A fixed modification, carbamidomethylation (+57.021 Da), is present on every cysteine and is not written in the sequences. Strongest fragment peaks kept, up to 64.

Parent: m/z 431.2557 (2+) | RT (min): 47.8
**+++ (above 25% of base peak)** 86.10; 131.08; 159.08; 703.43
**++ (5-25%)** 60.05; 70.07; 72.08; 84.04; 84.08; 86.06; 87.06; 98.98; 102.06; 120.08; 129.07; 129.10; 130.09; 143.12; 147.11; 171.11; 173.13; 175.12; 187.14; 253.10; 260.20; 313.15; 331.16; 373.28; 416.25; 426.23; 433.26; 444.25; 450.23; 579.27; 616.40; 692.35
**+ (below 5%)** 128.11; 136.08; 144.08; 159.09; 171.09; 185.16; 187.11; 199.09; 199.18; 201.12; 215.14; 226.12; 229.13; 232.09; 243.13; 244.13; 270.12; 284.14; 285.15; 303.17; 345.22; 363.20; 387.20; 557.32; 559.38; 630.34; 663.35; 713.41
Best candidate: SASGSVILK
ID confidence: 0.99
Modified residues: none
Formula: C37H68N10O13
Error: +0.1 ppm
Matched intensity: 60%
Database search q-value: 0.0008
Protein match: MAGUK p55 subfamily member 2 (Mpp2, Q9WV34)
Observed mass: 860.497 Da
Matched peaks: 147.11 [y1], 260.20 [y2], 373.28 [y3], 559.38 [y5], 616.40 [y6], 703.43 [y7], 159.08 [b2], 129.10 [y1-H2O], 130.09 [y1-NH3], 60.05 [a1], 131.08 [a2], 187.11 [internal-SV], 226.12 [internal-GSV-H2O], 232.09 [internal-SGS], 244.13 [internal-GSV], 331.16 [internal-SGSV], 72.08 [V immonium], 84.08 [K-NH3 immonium], 86.10 [L/I immonium]

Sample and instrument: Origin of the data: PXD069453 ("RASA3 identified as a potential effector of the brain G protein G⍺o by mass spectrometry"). This one is from Mus musculus. Recorded for this sample: material: whole brain lysate immunoprecipitate; treatment: anti-Gαo IP, GDP; dose: 100 µM nucleotide; extract: gel plug in-gel tryptic digest. Proteins were subjected to digestion with trypsin. Run on Q Exactive Plus.